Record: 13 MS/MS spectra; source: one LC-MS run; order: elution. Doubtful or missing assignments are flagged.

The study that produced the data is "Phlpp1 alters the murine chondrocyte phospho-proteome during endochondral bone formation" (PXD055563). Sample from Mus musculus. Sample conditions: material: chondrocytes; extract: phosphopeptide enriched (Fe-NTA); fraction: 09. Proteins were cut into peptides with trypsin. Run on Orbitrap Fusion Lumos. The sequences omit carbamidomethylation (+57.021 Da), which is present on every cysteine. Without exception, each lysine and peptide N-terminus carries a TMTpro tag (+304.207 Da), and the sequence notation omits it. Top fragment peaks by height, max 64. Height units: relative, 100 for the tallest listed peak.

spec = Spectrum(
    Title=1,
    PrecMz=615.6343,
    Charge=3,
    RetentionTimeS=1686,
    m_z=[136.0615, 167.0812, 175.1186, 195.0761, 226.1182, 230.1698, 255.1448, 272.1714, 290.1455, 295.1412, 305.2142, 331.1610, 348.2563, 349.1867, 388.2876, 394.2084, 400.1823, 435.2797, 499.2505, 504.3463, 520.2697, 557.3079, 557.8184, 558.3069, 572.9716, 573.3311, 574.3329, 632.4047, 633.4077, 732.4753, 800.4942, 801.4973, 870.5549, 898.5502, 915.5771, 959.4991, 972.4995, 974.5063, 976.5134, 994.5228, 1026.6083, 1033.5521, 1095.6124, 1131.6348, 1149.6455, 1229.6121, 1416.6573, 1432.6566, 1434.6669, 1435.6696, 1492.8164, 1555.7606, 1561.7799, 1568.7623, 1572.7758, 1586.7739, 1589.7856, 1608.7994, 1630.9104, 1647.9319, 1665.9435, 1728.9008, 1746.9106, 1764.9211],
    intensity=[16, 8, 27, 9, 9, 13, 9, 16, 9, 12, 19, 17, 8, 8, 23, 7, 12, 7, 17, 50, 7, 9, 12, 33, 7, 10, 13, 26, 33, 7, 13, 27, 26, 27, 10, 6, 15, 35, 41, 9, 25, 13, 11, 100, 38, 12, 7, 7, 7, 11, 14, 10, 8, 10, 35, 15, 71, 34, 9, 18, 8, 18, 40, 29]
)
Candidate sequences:
1. KSSSSS(+79.97)SSEDR, probability 10%
2. KSSSS(+79.97)SSSEDR, probability 10%
3. KSSSSSS(+79.97)SEDR, probability 10%
4. KSSS(+79.97)SSSSEDR, probability 10%
5. something else, probability 60%
The fragments leave the site open.
Annotated peaks for the leading candidate: 175.1186 = y1 | 290.1455 = y2 | 1555.7606 = b9 | 1572.7758 = b10-H3PO4 | 305.2142 = tag ion

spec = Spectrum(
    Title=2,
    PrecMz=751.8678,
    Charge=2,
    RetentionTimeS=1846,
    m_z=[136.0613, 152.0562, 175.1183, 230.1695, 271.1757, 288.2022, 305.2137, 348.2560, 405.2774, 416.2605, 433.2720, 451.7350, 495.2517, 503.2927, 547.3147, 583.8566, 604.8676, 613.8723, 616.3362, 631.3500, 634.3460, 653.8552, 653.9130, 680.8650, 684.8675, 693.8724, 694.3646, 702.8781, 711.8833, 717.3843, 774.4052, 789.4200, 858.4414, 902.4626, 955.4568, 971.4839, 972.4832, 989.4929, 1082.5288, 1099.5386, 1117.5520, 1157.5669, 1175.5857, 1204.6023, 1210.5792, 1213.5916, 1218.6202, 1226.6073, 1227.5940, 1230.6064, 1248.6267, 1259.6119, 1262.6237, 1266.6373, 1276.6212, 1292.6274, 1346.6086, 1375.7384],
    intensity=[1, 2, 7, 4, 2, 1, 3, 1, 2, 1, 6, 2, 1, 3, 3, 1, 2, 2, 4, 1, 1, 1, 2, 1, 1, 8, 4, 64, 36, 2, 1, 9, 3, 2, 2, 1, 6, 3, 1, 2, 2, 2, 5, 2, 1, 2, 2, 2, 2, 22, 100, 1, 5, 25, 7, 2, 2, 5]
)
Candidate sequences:
1. QNS(+79.97)TGQSQIR, probability 90%
2. QNST(+79.97)GQSQIR, probability 5%
The fragments leave the site open.
Formula: C51[13C]7H101N18[15N]2O24P; Protein match: RAS protein activator like 2 (Rasal2, E9PW37); Residues: 1009-1018; Order not shown by the fragments: T4-G5
Annotated peaks for the leading candidate: 175.1183 = y1 | 288.2022 = y2 | 416.2605 = y3 | 503.2927 = y4 | 631.3500 = y5 | 789.4200 = y7 | 433.2720 = b1 | 547.3147 = b2 | 271.1757 = y2-NH3 | 858.4414 = y8-H3PO4 | 972.4832 = y9-H3PO4 | 616.3362 = b3-H3PO4 | 717.3843 = b4-H3PO4 | 774.4052 = b5-H3PO4 | 902.4626 = b6-H3PO4 | 989.4929 = b7-H3PO4 | 1117.5520 = b8-H3PO4 | 405.2774 = a1 | 702.8781 = precursor-H3PO4++ | 305.2137 = tag ion

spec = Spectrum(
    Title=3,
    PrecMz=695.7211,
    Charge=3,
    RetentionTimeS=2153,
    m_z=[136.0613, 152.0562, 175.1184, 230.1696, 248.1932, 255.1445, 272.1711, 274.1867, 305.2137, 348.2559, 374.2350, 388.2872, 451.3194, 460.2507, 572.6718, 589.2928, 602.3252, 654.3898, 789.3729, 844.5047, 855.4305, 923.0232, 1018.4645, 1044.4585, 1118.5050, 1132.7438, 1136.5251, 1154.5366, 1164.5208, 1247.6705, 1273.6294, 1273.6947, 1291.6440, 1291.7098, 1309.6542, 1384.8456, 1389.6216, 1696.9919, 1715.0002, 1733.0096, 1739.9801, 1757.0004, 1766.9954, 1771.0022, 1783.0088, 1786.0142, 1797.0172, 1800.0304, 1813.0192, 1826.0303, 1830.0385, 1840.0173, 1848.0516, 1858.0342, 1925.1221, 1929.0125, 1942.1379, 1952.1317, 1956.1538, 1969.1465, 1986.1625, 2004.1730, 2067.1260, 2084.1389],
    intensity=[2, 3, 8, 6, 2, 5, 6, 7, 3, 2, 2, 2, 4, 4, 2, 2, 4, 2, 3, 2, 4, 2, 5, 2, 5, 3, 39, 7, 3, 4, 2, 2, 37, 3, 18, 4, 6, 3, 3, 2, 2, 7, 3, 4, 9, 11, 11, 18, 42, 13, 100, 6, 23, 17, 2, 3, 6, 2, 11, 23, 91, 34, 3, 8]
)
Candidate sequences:
1. KAPARPSS(+79.97)ASATPR, probability 45%
2. KAPARPS(+79.97)SASATPR, probability 40%
3. something else, probability 15%
The fragments leave the site open.
Protein match: Microtubule-associated protein 1S (Map1s, Q8C052); Residues: 779-792
Annotated peaks for the leading candidate: 175.1184 = y1 | 272.1711 = y2 | 602.3252 = y6 | 1132.7438 = b5 | 255.1445 = y2-NH3 | 855.4305 = y9-H3PO4 | 305.2137 = tag ion

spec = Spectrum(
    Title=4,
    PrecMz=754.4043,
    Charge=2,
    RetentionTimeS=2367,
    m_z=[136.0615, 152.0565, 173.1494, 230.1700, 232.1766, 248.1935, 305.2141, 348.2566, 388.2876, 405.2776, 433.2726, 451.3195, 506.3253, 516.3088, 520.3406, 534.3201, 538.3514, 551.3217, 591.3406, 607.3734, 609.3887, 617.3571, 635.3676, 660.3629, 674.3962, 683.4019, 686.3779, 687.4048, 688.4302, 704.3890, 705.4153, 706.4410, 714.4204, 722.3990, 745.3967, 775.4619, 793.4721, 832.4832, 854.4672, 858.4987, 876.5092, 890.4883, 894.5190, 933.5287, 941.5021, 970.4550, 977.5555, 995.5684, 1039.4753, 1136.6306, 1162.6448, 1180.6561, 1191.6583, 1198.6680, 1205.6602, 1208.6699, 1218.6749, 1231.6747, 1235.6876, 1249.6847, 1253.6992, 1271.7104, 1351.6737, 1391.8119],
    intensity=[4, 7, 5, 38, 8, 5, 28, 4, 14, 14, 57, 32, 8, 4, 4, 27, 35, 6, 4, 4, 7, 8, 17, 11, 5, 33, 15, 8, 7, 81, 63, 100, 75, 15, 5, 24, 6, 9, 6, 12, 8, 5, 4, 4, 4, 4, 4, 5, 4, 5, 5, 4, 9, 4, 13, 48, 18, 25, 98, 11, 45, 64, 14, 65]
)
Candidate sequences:
1. QTTS(+79.97)PASK, probability 98%
Formula: C49[13C]14H109N12[15N]4O23P; Protein match: Nucleolar transcription factor 1 (Ubtf, P25976); Residues: 386-393; Order not shown by the fragments: none
Annotated peaks: 451.3195 = y1 | 538.3514 = y2 | 609.3887 = y3 | 706.4410 = y4 | 433.2726 = b1 | 534.3201 = b2 | 635.3676 = b3 | 970.4550 = b6 | 520.3406 = y2-H2O | 688.4302 = y4-H2O | 775.4619 = y5-H3PO4 | 876.5092 = y6-H3PO4 | 977.5555 = y7-H3PO4 | 516.3088 = b2-H2O | 617.3571 = b3-H2O | 704.3890 = b4-H3PO4 | 1039.4753 = b7-H2O | 405.2776 = a1 | 506.3253 = a2 | 607.3734 = a3 | 705.4153 = precursor-H3PO4++ | 745.3967 = precursor-H2O++ | 305.2141 = tag ion

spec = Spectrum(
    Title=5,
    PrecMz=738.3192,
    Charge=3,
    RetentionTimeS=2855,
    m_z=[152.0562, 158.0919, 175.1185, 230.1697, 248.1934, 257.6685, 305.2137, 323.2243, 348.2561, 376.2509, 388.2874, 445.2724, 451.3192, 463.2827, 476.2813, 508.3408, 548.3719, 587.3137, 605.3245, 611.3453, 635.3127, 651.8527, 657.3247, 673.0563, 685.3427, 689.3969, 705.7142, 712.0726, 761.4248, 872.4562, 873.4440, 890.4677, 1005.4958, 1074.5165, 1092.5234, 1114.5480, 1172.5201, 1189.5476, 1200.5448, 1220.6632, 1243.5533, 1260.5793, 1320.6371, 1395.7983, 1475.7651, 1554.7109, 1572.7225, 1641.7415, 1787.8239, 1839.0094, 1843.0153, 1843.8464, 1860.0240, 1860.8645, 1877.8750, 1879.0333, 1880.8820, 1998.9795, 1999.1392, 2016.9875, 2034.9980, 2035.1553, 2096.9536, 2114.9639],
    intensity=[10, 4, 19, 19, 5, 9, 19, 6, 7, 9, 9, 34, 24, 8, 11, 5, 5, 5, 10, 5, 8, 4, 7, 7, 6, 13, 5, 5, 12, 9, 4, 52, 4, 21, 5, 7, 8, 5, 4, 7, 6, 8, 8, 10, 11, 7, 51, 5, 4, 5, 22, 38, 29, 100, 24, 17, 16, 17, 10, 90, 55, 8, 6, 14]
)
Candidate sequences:
1. ASPS(+79.97)QADS(+79.97)DERESLTR, probability 50%
2. AS(+79.97)PSQADS(+79.97)DERESLTR, probability 30%
3. AS(+79.97)PS(+79.97)QADSDERESLTR, probability 20%
The fragments leave the site open.
Protein match: Zinc finger E-box-binding homeobox 1 (Zeb1, Q64318); Residues: 997-1012
Annotated peaks for the leading candidate: 175.1185 = y1 | 476.2813 = y4 | 605.3245 = y5 | 761.4248 = y6 | 890.4677 = y7 | 1005.4958 = y8 | 376.2509 = b1 | 463.2827 = b2 | 158.0919 = y1-NH3 | 587.3137 = y5-H2O | 872.4562 = y7-H2O | 873.4440 = y7-NH3 | 1074.5165 = y9-H3PO4 | 1189.5476 = y10-H3PO4 | 1260.5793 = y11-H3PO4 | 445.2724 = b2-H2O | 348.2561 = a1 | 305.2137 = tag ion

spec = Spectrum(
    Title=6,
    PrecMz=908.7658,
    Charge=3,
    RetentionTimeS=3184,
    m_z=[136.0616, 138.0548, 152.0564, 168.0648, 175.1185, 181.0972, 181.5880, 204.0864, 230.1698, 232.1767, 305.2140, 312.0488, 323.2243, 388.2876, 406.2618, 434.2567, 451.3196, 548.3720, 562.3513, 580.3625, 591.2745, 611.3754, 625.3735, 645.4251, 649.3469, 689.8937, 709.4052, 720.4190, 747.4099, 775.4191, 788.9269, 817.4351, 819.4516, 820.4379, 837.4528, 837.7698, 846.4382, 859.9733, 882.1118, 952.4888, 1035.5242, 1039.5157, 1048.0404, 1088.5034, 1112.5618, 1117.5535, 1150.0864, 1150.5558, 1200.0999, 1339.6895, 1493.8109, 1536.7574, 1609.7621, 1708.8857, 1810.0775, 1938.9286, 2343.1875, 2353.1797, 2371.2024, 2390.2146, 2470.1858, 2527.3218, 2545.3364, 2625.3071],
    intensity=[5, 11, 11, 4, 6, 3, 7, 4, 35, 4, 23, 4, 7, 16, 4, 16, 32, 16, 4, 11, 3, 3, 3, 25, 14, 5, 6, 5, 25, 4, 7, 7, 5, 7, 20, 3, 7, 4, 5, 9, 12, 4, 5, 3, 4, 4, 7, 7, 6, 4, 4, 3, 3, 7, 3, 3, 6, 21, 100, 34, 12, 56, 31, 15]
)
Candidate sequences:
1. ETNVS(+79.97)KEDT(+79.97)DQEEK, probability 98%
Formula: C89[13C]21H183N21[15N]6O47P2; Protein match: PC4 and SFRS1-interacting protein (Psip1, Q99JF8); Residues: 114-127; Order not shown by the fragments: T2-N3, V4-T9, D10-Q11
Annotated peaks: 451.3196 = y1 | 580.3625 = y2 | 709.4052 = y3 | 952.4888 = y5 | 434.2567 = b1 | 649.3469 = b3 | 562.3513 = y2-H2O | 819.4516 = y4-H2O | 820.4379 = y4-NH3 | 1035.5242 = y6-H3PO4 | 1150.5558 = y7-H3PO4 | 817.4351 = b5-H3PO4 | 625.3735 = b6-H3PO4++ | 689.8937 = b7-H3PO4++ | 1493.8109 = b8-H3PO4 | 747.4099 = b8-H3PO4++ | 1088.5034 = b13-H3PO4++ | 406.2618 = a1 | 305.2140 = tag ion

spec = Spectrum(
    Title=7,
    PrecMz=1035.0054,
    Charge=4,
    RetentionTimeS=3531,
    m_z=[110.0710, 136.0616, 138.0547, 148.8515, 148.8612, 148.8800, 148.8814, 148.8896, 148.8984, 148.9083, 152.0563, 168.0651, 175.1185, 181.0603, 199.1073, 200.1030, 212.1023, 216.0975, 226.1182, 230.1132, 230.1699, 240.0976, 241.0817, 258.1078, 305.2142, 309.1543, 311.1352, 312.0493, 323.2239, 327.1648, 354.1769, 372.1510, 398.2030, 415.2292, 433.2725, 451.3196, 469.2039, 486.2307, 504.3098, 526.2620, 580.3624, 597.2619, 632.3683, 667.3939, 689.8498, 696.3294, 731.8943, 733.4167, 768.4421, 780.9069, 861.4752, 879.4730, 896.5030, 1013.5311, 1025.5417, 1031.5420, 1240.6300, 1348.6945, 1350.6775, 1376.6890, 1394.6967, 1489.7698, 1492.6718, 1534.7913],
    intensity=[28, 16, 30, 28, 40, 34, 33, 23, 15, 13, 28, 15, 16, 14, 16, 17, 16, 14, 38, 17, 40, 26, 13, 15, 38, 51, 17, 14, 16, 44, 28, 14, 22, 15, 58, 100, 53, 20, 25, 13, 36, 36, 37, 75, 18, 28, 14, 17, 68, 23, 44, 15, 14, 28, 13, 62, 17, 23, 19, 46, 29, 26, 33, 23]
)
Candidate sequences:
1. QAQTQTS(+79.97)PEHLAPQQDQVPTQAQSQEQTSEK, probability 70%
2. QAQTQT(+79.97)SPEHLAPQQDQVPTQAQSQEQTSEK, probability 20%
The fragments leave the site open.
Protein match: Matrin-type domain-containing protein (Ciz1, Q3TMV1); Residues: 325-355
Annotated peaks for the leading candidate: 451.3196 = y1 | 580.3624 = y2 | 667.3939 = y3 | 768.4421 = y4 | 896.5030 = y5 | 1025.5417 = y6 | 1240.6300 = y8 | 433.2725 = b1 | 504.3098 = b2 | 632.3683 = b3 | 733.4167 = b4 | 861.4752 = b5 | 1492.6718 = b10 | 879.4730 = y5-NH3 | 1350.6775 = y9-H2O | 1031.5420 = b7-H3PO4 | 1394.6967 = b10-H3PO4 | 309.1543 = PTQ-H2O internal | 327.1648 = PTQ internal | 354.1769 = PQQ internal | 372.1510 = QQD internal | 398.2030 = PTQA internal | 469.2039 = PQQD internal | 526.2620 = PTQAQ internal | 597.2619 = PQQDQ internal | 696.3294 = PQQDQV internal | 110.0710 = immonium H | 305.2142 = tag ion

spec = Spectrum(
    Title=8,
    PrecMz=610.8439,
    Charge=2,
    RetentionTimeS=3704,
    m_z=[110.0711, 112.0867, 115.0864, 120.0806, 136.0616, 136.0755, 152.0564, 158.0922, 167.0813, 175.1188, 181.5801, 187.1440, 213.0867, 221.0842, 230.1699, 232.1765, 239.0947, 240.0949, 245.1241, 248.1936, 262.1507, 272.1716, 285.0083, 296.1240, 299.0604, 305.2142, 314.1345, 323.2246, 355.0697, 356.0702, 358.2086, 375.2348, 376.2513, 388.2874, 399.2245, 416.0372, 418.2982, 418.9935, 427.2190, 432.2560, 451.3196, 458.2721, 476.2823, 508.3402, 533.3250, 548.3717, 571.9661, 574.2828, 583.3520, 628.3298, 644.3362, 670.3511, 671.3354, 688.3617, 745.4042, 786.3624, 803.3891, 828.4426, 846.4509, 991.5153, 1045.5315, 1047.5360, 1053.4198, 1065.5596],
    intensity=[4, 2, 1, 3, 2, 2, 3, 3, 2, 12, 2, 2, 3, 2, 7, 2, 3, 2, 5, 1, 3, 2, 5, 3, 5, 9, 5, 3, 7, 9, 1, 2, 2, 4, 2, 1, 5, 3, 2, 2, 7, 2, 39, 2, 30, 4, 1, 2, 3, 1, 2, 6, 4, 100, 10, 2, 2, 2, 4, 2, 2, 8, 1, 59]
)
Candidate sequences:
1. LDPDTISR, probability 99%
Formula: C46[13C]7H90N12[15N]2O18; Protein match: Prolyl 4-hydroxylase subunit alpha-2 (P4ha2, Q60716); Residues: 147-154; Order not shown by the fragments: P3-D4
Annotated peaks: 175.1188 = y1 | 262.1507 = y2 | 375.2348 = y3 | 476.2823 = y4 | 688.3617 = y6 | 803.3891 = y7 | 418.2982 = b1 | 533.3250 = b2 | 745.4042 = b4 | 846.4509 = b5 | 158.0922 = y1-NH3 | 245.1241 = y2-NH3 | 358.2086 = y3-NH3 | 458.2721 = y4-H2O | 574.2828 = y5-NH3 | 670.3511 = y6-H2O | 671.3354 = y6-NH3 | 786.3624 = y7-NH3 | 828.4426 = b5-H2O | 213.0867 = DP internal | 296.1240 = PDT-H2O internal | 314.1345 = PDT internal | 427.2190 = PDTI internal | 112.0867 = immonium R-NH3 | 305.2142 = tag ion

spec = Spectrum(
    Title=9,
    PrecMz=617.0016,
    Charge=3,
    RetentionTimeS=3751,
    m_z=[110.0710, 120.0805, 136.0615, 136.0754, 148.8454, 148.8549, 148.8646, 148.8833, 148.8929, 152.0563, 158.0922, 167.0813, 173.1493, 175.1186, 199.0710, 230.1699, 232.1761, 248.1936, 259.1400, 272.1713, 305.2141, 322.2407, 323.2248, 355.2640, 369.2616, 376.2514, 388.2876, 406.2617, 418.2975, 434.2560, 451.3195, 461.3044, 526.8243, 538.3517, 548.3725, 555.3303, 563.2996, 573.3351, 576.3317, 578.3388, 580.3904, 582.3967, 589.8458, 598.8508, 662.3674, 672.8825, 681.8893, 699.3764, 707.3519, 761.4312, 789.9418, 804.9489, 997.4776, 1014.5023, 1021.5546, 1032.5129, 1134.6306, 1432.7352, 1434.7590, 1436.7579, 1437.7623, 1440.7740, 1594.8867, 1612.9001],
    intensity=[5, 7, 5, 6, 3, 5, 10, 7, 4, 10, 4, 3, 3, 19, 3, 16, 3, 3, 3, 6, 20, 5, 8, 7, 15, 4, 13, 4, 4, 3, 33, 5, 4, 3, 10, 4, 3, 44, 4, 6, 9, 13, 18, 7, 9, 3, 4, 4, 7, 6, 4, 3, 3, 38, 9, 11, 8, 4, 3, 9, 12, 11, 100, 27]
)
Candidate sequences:
1. KPSMGS(+79.97)PSLTR, probability 99%
Formula: C64[13C]14H136N17[15N]4O25PS; Protein match: Tubby-related protein 4 (Tulp4, Q9JIL5); Residues: 572-582; Order not shown by the fragments: P2-S3, P7-T10
Annotated peaks: 175.1186 = y1 | 573.3351 = y5 | 369.2616 = b1++ | 461.3044 = b3++ | 526.8243 = b4++ | 555.3303 = b5++ | 158.0922 = y1-NH3 | 259.1400 = y2-NH3 | 699.3764 = y7-H3PO4 | 1014.5023 = y10-H3PO4 | 589.8458 = b6-H3PO4++ | 681.8893 = b8-H3PO4++ | 305.2141 = tag ion

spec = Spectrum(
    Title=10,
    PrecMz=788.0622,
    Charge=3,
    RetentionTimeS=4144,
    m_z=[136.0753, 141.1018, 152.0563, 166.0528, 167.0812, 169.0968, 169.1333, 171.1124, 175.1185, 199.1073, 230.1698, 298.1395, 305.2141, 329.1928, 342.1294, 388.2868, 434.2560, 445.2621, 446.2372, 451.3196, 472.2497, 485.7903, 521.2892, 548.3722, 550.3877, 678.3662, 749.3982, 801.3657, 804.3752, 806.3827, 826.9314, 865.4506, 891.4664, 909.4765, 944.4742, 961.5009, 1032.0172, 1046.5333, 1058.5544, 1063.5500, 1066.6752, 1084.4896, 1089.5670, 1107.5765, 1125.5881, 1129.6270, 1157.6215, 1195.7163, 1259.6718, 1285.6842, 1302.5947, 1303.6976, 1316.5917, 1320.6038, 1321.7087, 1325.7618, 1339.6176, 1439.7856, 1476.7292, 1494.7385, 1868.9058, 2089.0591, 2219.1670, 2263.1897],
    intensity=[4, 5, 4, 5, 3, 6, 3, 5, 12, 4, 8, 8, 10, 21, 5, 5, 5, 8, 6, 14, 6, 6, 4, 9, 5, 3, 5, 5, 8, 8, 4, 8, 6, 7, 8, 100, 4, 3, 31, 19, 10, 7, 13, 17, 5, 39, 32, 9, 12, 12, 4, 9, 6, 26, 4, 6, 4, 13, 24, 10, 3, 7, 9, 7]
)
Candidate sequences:
1. RAGEQDPVPTPAELTS(+79.97)PGR, probability 80%
2. RAGEQDPVPTPAELT(+79.97)SPGR, probability 10%
The fragments leave the site open.
Protein match: Sorbin and SH3 domain-containing protein 1 (Sorbs1, Q62417); Residues: 170-188
Annotated peaks for the leading candidate: 175.1185 = y1 | 329.1928 = y3 | 961.5009 = b6 | 1058.5544 = b7 | 1157.6215 = b8 | 678.3662 = b10++ | 826.9314 = b13++ | 909.4765 = y9-H3PO4 | 1107.5765 = y11-H3PO4 | 1303.6976 = y13-H3PO4 | 944.4742 = b6-NH3 | 472.2497 = b6-H2O++ | 1129.6270 = a8 | 298.1395 = PAE internal | 305.2141 = tag ion

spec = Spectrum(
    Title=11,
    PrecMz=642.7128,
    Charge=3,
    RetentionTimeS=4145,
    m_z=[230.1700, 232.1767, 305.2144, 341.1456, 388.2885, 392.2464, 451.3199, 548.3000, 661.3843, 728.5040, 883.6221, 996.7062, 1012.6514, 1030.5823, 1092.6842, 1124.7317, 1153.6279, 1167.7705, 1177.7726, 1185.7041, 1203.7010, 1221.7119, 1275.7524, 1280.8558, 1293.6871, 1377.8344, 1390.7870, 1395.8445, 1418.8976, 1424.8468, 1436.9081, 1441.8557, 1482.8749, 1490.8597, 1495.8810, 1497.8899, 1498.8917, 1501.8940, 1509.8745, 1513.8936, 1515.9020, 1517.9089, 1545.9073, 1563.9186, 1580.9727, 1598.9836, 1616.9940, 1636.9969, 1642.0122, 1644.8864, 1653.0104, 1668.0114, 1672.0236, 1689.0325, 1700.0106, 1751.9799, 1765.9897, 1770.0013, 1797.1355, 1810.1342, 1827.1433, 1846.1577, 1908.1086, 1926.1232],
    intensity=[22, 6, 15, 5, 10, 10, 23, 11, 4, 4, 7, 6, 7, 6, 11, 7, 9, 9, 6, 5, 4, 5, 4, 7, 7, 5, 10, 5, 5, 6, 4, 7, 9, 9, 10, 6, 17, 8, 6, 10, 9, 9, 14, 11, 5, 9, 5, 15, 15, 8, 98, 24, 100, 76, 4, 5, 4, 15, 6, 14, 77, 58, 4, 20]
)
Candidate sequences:
1. SSS(+79.97)LGNLKK, probability 45%
2. SS(+79.97)SLGNLKK, probability 45%
The fragments leave the site open.
Protein match: Liprin-beta-1 (Ppfibp1, Q8C8U0); Residues: 433-441
Annotated peaks for the leading candidate: 451.3199 = y1 | 883.6221 = y2 | 996.7062 = y3 | 1167.7705 = y5 | 1280.8558 = y6 | 392.2464 = b1 | 1436.9081 = y8-H3PO4 | 548.3000 = b3-H3PO4 | 661.3843 = b4-H3PO4 | 1377.8344 = b8-H3PO4 | 1926.1232 = precursor | 305.2144 = tag ion

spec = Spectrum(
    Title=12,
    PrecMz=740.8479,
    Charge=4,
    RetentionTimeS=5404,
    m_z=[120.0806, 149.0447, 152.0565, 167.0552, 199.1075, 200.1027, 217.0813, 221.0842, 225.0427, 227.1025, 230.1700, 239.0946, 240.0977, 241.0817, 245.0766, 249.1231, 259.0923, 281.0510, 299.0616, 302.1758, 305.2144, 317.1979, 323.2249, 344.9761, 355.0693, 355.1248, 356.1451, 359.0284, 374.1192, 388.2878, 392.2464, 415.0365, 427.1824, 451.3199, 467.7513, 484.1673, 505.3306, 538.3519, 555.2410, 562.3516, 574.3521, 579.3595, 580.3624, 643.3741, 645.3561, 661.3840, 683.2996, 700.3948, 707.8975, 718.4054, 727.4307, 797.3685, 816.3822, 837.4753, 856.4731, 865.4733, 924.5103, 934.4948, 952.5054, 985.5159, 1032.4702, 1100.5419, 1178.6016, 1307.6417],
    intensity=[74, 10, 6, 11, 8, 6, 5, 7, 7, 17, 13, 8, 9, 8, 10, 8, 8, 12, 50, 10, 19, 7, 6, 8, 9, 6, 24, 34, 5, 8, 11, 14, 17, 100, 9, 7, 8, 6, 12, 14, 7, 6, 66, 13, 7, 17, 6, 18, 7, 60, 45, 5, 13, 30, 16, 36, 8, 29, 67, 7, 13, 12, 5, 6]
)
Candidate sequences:
1. SLS(+79.97)SGFSPEEAQQQDEEFEK, probability 80%
2. SLSS(+79.97)GFSPEEAQQQDEEFEK, probability 20%
The fragments leave the site open.
Protein match: 182 kDa tankyrase-1-binding protein (Tnks1bp1, P58871); Residues: 974-993
Annotated peaks for the leading candidate: 451.3199 = y1 | 580.3624 = y2 | 727.4307 = y3 | 856.4731 = y4 | 985.5159 = y5 | 1100.5419 = y6 | 392.2464 = b1 | 505.3306 = b2 | 816.3822 = b5 | 562.3516 = y2-H2O | 574.3521 = b3-H3PO4 | 661.3840 = b4-H3PO4 | 718.4054 = b5-H3PO4 | 865.4733 = b6-H3PO4 | 952.5054 = b7-H3PO4 | 1032.4702 = b7-H2O | 1178.6016 = b9-H3PO4 | 1307.6417 = b10-H3PO4 | 199.1075 = PE-CO internal | 200.1027 = AQ internal | 217.0813 = DE-CO internal | 227.1025 = PE internal | 241.0817 = EE-H2O internal | 245.0766 = DE internal | 259.0923 = EE internal | 356.1451 = PEE internal | 374.1192 = DEE internal | 427.1824 = PEEA internal | 555.2410 = PEEAQ internal | 683.2996 = PEEAQQ internal | 120.0806 = immonium F | 305.2144 = tag ion

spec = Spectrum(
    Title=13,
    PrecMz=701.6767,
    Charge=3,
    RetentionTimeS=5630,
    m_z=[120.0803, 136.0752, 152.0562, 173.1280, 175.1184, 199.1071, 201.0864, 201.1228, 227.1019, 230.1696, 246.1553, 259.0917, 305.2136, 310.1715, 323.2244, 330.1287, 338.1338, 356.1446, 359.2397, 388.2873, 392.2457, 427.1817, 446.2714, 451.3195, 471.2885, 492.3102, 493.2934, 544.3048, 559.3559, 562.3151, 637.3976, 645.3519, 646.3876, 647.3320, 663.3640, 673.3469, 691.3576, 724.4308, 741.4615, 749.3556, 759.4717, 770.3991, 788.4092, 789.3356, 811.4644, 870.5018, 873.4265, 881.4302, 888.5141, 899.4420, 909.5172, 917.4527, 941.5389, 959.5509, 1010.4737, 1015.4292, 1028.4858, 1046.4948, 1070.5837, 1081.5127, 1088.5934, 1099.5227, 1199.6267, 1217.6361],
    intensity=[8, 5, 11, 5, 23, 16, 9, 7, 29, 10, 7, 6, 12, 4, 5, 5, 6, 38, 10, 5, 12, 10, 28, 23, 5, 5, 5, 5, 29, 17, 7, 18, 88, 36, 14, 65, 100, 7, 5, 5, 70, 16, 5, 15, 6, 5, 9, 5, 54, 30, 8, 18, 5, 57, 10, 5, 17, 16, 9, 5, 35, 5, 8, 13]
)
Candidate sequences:
1. STS(+79.97)EPEEAELSLSLAR, probability 98%
Formula: C79[13C]7H145N20[15N]2O36P; Protein match: LysM and putative peptidoglycan-binding domain-containing protein 2 (Lysmd2, Q9D7V2); Residues: 31-46; Order not shown by the fragments: S3-E4
Annotated peaks: 175.1184 = y1 | 246.1553 = y2 | 359.2397 = y3 | 446.2714 = y4 | 559.3559 = y5 | 646.3876 = y6 | 759.4717 = y7 | 888.5141 = y8 | 959.5509 = y9 | 1088.5934 = y10 | 1217.6361 = y11 | 392.2457 = b1 | 493.2934 = b2 | 789.3356 = b4 | 1015.4292 = b6 | 741.4615 = y7-H2O | 870.5018 = y8-H2O | 941.5389 = y9-H2O | 1070.5837 = y10-H2O | 1199.6267 = y11-H2O | 562.3151 = b3-H3PO4 | 691.3576 = b4-H3PO4 | 788.4092 = b5-H3PO4 | 917.4527 = b6-H3PO4 | 1046.4948 = b7-H3PO4 | 173.1280 = LS-CO internal | 199.1071 = EP-CO internal | 201.0864 = EA internal | 201.1228 = LS internal | 227.1019 = EP internal | 259.0917 = EE internal | 330.1287 = EEA internal | 338.1338 = EPE-H2O internal | 356.1446 = EPE internal | 427.1817 = PEEA internal | 305.2136 = tag ion